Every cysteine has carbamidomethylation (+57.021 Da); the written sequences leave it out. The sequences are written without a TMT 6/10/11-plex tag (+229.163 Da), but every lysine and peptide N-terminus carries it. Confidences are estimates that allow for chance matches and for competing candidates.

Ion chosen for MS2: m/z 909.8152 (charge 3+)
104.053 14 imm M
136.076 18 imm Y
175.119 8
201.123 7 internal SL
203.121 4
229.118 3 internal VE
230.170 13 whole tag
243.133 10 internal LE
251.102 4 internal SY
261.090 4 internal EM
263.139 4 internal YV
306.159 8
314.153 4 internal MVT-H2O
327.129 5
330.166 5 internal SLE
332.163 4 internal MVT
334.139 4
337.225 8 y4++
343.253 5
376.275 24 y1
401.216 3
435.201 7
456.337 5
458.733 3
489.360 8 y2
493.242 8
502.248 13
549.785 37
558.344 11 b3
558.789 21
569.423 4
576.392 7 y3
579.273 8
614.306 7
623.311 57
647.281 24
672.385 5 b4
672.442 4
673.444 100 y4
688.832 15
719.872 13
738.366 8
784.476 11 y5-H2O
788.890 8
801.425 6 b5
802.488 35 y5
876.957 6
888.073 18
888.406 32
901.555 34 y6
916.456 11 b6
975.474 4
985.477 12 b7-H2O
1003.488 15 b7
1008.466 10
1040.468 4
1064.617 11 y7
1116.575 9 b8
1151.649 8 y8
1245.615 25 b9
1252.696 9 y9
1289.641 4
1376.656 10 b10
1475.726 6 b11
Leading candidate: NTINEDSLEMVTSYVEPSLK
ID confidence: 99%
Could also be: none in contention
Calculated monoisotopic mass: 2726.4090 Da; Intensity explained: 56%; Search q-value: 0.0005; Species: Oceanidesulfovibrio marinus; Measured neutral mass: 2726.424 Da

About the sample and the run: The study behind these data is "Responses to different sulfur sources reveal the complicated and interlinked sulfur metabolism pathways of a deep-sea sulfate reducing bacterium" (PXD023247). Organism(s): Oceanidesulfovibrio marinus. Conditions of this sample: run type: fraction series; strain: CS1; material: cells. Peptides were generated by digestion with trypsin. Fragmentation by HCD; spectra measured on Q Exactive Plus.